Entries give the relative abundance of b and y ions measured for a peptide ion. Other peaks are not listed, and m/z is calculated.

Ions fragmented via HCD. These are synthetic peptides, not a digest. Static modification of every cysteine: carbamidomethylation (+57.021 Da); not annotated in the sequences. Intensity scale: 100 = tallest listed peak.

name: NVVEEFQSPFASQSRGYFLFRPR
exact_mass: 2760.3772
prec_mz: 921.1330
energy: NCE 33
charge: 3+
peakList:
  175.119: 6  # y1
  214.119: 100  # b2
  272.172: 11  # y2
  313.187: 36  # b3
  442.230: 11  # b4
  571.272: 10  # b5
  757.405: 5  # y12++
  914.984: 30  # y15++
  958.500: 23  # y16++
  1022.529: 23  # y17++
  1096.063: 24  # y18++
  1160.585: 14  # y19++
  1225.106: 21  # y20++
  1245.614: 9  # b21++
  1274.640: 11  # y21++

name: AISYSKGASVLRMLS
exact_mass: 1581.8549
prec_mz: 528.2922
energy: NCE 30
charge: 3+
peakList:
  106.050: 4  # y1
  185.128: 18  # b2
  219.134: 1  # y2
  272.160: 5  # b3
  354.190: 1  # b7++
  506.276: 4  # y4
  531.310: 9  # y10++
  574.826: 14  # y11++
  619.360: 10  # y5
  650.351: 1  # b6
  656.358: 10  # y12++
  682.871: 2  # b13++
  699.874: 100  # y13++
  707.372: 2  # b7
  718.428: 3  # y6
  756.416: 3  # y14++
  805.460: 7  # y7
  876.497: 4  # y8
  933.519: 19  # y9
  1061.614: 2  # y10
  1148.646: 3  # y11

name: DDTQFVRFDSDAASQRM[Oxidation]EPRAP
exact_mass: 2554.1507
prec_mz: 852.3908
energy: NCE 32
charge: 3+
peakList:
  116.071: 9  # y1
  187.108: 5  # y2
  231.061: 5  # b2
  332.109: 4  # b3
  343.209: 6  # y3
  440.262: 100  # y4
  460.167: 3  # b4
  569.304: 4  # y5
  607.236: 5  # b5
  615.306: 65  # y11++
  716.336: 29  # y13++
  716.340: 29  # y6
  773.849: 5  # y14++
  847.384: 19  # y15++
  920.416: 9  # b16++
  1058.455: 27  # b18++
  1124.501: 21  # b9
  1326.560: 37  # b11
  1397.597: 4  # b12

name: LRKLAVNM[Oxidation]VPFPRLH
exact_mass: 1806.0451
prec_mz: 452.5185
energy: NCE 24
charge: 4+
peakList:
  156.077: 14  # y1
  256.189: 2  # b4++
  261.661: 10  # y4++
  269.161: 2  # y2
  270.192: 2  # b2
  291.708: 3  # b5++
  314.857: 7  # b8+++
  335.195: 1  # y5++
  338.185: 1  # y8+++
  341.242: 11  # b6++
  347.879: 1  # b9+++
  376.199: 2  # y9+++
  380.230: 1  # b10+++
  383.722: 20  # y6++
  398.264: 11  # b7++
  409.222: 1  # y10+++
  425.262: 5  # y3
  433.256: 6  # y7++
  471.781: 25  # b8++
  506.773: 2  # y8++
  511.371: 4  # b4
  513.638: 2  # b13+++
  521.315: 38  # b9++
  522.315: 100  # y4
  551.332: 2  # b14+++
  563.795: 5  # y9++
  569.842: 2  # b10++
  582.409: 7  # b5
  613.329: 1  # y10++
  643.376: 1  # b11++
  669.383: 5  # y5
  681.477: 3  # b6
  766.436: 30  # y6
  769.437: 1  # y13++
  795.520: 1  # b7
  865.504: 1  # y7

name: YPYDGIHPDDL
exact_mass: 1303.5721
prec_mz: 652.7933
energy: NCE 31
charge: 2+
peakList:
  132.102: 12  # y1
  261.123: 41  # b2
  459.209: 85  # y4
  529.733: 7  # b9++
  571.262: 100  # y10++
  587.246: 11  # b10++
  596.267: 29  # y5
  709.319: 9  # b6
  766.373: 25  # y7
  846.378: 23  # b7
  881.400: 56  # y8
  1044.463: 85  # y9
  1141.516: 34  # y10

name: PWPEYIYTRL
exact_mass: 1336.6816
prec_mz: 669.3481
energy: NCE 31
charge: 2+
peakList:
  284.139: 29  # b2
  527.782: 9  # y8++
  552.314: 7  # y4
  620.822: 7  # y9++
  665.398: 5  # y5
  828.461: 16  # y6
  957.504: 8  # y7
  1054.557: 100  # y8

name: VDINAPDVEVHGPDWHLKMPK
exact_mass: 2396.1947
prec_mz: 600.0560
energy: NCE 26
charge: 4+
peakList:
  147.113: 2  # y1
  215.103: 30  # b2
  244.166: 8  # y2
  328.187: 8  # b3
  375.206: 2  # y3
  442.230: 5  # b4
  449.233: 1  # y11+++
  470.265: 14  # y7++
  482.255: 5  # y12+++
  503.301: 1  # y4
  513.267: 8  # b5
  558.292: 5  # y14+++
  576.305: 2  # y9++
  604.816: 10  # y10++
  616.385: 3  # y5
  628.986: 100  # y16+++
  652.665: 42  # y17+++
  673.345: 10  # y11++
  690.679: 10  # y18+++
  718.686: 69  # b19+++
  722.880: 6  # y12++
  728.374: 9  # y19+++
  751.037: 8  # b20+++
  766.716: 2  # y20+++
  787.401: 8  # y13++
  836.935: 10  # y14++
  894.448: 11  # y15++
  942.975: 70  # y16++
  978.493: 13  # y17++
  1035.515: 15  # y18++
  1208.625: 2  # y10

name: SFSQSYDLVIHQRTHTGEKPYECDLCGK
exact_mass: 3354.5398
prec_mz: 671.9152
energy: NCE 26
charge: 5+
peakList:
  147.113: 9  # y1
  204.134: 7  # y2
  235.108: 100  # b2
  322.140: 17  # b3
  364.165: 8  # y3
  477.249: 9  # y4
  571.236: 19  # y9++
  592.276: 3  # y5
  693.651: 14  # y17+++
  739.337: 44  # y18+++
  752.307: 8  # y6
  771.385: 8  # b20+++
  810.055: 21  # y20+++
  847.749: 18  # y21+++
  886.092: 18  # y22+++
  940.446: 25  # y23+++
  969.457: 71  # y24+++
  1141.465: 13  # y9

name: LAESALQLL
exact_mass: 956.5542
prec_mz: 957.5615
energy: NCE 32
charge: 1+
peakList:
  132.102: 21  # y1
  185.128: 49  # b2
  245.186: 10  # y2
  314.171: 36  # b3
  401.203: 39  # b4
  472.240: 100  # b5
  585.324: 45  # b6
  713.383: 33  # b7
  826.467: 11  # b8

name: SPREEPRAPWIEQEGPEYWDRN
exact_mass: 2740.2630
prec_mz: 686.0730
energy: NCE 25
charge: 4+
peakList:
  133.061: 5  # y1
  289.162: 13  # y2
  295.638: 4  # y4++
  341.193: 1  # b3
  377.169: 11  # y5++
  402.872: 4  # b10+++
  404.189: 29  # y3
  426.720: 2  # b7++
  440.567: 2  # b11+++
  462.238: 2  # b8++
  470.236: 1  # b4
  483.581: 7  # b12+++
  490.217: 84  # y7++
  510.765: 1  # b9++
  518.728: 32  # y8++
  526.267: 2  # b13+++
  569.281: 8  # b14+++
  583.249: 3  # y9++
  588.288: 4  # b15+++
  590.268: 65  # y4
  599.278: 9  # b5
  603.804: 48  # b10++
  660.346: 98  # b11++
  663.654: 1  # b17+++
  724.868: 88  # b12++
  753.331: 49  # y5
  780.034: 1  # b19+++
  788.897: 61  # b13++
  852.432: 1  # b7
  853.418: 65  # b14++
  870.410: 7  # b21+++
  881.929: 100  # b15++
  979.427: 32  # y7
  994.977: 32  # b17++
  1036.448: 23  # y8
  1076.508: 6  # b18++
  1165.491: 8  # y9
  1293.549: 2  # y10

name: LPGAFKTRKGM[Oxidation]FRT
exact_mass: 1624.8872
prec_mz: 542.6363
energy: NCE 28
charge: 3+
peakList:
  120.066: 15  # y1
  211.144: 12  # b2
  268.166: 3  # b3
  339.203: 4  # b4
  506.771: 7  # y8++
  570.819: 9  # y9++
  644.353: 21  # y10++
  679.872: 7  # y11++
  708.382: 100  # y12++
  756.909: 70  # y13++

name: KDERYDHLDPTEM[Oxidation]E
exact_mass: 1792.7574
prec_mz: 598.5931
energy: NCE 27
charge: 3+
peakList:
  148.060: 41  # y1
  244.129: 5  # b2
  295.096: 36  # y2
  404.185: 7  # b6++
  424.138: 3  # y3
  472.715: 10  # b7++
  529.257: 13  # b8++
  586.770: 65  # b9++
  622.239: 7  # y5
  635.297: 6  # b10++
  685.820: 26  # b11++
  750.342: 100  # b12++
  807.363: 6  # b6
  823.859: 33  # b13++
  833.339: 1  # y13++
  944.422: 2  # b7
  1057.506: 4  # b8
  1172.533: 10  # b9